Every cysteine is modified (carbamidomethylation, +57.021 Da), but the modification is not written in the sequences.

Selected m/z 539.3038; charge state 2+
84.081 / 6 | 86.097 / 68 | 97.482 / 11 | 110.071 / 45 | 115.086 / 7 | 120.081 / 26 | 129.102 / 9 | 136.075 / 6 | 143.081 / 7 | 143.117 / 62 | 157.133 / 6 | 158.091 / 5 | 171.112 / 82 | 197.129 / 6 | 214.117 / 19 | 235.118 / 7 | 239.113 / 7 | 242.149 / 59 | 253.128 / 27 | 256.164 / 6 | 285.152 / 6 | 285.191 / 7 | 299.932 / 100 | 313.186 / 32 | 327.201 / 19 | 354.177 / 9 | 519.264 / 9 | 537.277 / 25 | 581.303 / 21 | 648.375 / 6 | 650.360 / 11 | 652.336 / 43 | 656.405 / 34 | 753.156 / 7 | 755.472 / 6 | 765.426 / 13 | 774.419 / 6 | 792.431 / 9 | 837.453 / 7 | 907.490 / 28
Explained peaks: 253.128: y2 +HP | 354.177: y3 +T | 581.303: y5 +NL | 652.336: y6 +A | 765.426: y7 +I | 907.490: y9 +AA | 171.112: b2 +VA | 242.149: b3 +A | 313.186: b4 +A | 235.118: y2-H2O | 143.117: a2 | 285.191: a4 | 115.086: internal AA-CO | 143.081: internal AA | 214.117: internal AAA | 239.113: internal TH | 256.164: internal AAI | 327.201: internal AAAI | 86.097: Imm-L/I | 110.071: Imm-H
Potential peptides:
  VAAAIANLTHP (99%)
Elemental formula: C48H80N14O14
Theoretical neutral mass: 1076.5978 Da
Precursor error: -4.4 ppm
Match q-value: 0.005
Source protein: pyruvate, phosphate dikinase (GSPATT00015587001, A0DCE2)
Organism: Paramecium tetraurelia
Measured neutral mass: 1076.593 Da
Order taken from the database: V1-A2, N7-L8, H10-P11

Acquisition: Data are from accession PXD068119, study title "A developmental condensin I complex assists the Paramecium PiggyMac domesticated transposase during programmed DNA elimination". Sample source (organism): Paramecium tetraurelia. Cleaved with trypsin. Run on timsTOF Pro 2.